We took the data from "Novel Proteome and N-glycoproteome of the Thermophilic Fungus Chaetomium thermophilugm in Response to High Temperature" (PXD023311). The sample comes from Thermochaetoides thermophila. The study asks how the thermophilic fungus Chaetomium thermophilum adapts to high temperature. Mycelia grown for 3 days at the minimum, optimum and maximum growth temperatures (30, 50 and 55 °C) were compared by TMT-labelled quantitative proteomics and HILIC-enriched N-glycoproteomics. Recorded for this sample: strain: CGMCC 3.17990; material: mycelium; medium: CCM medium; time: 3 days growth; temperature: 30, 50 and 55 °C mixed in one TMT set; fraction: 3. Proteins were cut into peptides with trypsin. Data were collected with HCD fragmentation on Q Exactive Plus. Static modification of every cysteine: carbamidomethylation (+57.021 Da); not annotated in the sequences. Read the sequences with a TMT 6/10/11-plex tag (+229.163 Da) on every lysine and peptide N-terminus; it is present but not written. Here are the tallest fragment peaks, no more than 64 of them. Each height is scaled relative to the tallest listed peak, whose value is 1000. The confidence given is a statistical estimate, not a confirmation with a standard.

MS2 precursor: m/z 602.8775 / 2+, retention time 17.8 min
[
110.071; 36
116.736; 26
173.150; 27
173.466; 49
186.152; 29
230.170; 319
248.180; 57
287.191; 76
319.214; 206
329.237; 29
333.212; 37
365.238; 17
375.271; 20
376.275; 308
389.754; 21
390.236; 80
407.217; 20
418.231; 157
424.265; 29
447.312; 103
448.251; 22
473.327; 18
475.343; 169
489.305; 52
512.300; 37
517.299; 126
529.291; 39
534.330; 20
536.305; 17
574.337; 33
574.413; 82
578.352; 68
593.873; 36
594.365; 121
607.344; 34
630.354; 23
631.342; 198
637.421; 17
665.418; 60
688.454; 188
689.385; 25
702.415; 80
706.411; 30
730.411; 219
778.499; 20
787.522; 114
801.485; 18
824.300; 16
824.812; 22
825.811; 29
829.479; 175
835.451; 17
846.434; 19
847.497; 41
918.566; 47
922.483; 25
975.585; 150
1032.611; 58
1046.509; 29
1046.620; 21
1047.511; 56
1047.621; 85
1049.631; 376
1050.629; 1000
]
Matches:
* GMVNVVK, 0.99
Modified residues: only the fixed ones | Formula: C48[13C]8H99N11[15N]2O13S | Share of listed intensity explained: 45% | Backbone bonds with an ion: 6 of 6 | Protein: Isochorismatase-like domain-containing protein (CTHT_0024050, G0S546) | Position in protein: 187-193 | Protein's organism: Chaetomium thermophilum | Neutral mass: 1203.740 Da
Matched peaks: intact tag = 230.170, b1 = 287.191, y1 = 376.275, a2 = 390.236, b2 = 418.231, y2 = 475.343, a3 = 489.305, b3 = 517.299, y3 = 574.413, p-H2O²⁺ = 593.873, p-NH3²⁺ = 594.365, b4 = 631.342, y4 = 688.454, a5 = 702.415, b5 = 730.411, y5 = 787.522, a6 = 801.485, b6 = 829.479, y6 = 918.566